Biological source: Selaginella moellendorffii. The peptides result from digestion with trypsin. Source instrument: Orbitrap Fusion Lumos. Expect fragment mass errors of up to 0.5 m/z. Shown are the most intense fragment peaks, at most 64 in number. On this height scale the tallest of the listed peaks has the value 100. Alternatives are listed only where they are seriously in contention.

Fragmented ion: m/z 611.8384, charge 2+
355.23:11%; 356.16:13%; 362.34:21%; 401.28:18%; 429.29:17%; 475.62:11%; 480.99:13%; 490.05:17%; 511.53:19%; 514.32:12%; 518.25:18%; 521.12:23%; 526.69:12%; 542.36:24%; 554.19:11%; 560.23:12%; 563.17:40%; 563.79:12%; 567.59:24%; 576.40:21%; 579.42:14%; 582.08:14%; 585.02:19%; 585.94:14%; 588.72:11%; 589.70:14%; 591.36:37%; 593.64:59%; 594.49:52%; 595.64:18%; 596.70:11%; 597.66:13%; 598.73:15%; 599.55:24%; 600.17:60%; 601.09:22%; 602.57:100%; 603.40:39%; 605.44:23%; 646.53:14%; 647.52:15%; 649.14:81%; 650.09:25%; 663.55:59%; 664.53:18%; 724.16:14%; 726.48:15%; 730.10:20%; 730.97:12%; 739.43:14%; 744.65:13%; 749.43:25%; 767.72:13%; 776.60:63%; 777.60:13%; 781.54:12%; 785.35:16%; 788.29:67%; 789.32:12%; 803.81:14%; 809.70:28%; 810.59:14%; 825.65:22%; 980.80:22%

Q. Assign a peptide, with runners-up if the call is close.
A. EIGFLSTISQK - confident, 99%

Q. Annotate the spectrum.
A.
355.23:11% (?); 356.16:13% (?); 362.34:21% (y3+); 401.28:18% (?); 429.29:17% (b4-H2O+); 475.62:11% (?); 480.99:13% (?); 490.05:17% (?); 511.53:19% (?); 514.32:12% (?); 518.25:18% (?); 521.12:23% (?); 526.69:12% (?); 542.36:24% (b5-H2O+); 554.19:11% (?); 560.23:12% (?); 563.17:40% (?); 563.79:12% (?); 567.59:24% (?); 576.40:21% (y5+); 579.42:14% (?); 582.08:14% (?); 585.02:19% (?); 585.94:14% (?); 588.72:11% (?); 589.70:14% (?); 591.36:37% (?); 593.64:59% (?); 594.49:52% (?); 595.64:18% (?); 596.70:11% (?); 597.66:13% (?); 598.73:15% (?); 599.55:24% (?); 600.17:60% (?); 601.09:22% (?); 602.57:100% (precursor-H2O++); 603.40:39% (?); 605.44:23% (?); 646.53:14% (?); 647.52:15% (b6+); 649.14:81% (?); 650.09:25% (?); 663.55:59% (y6+); 664.53:18% (y6+ M+1); 724.16:14% (?); 726.48:15% (?); 730.10:20% (?); 730.97:12% (?); 739.43:14% (?); 744.65:13% (?); 749.43:25% (?); 767.72:13% (?); 776.60:63% (y7+); 777.60:13% (y7+ M+1); 781.54:12% (?); 785.35:16% (?); 788.29:67% (?); 789.32:12% (?); 803.81:14% (?); 809.70:28% (?); 810.59:14% (?); 825.65:22% (?); 980.80:22% (y9+)

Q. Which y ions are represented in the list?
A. y3, y5, y6, y7 and y9.

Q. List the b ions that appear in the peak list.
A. b6.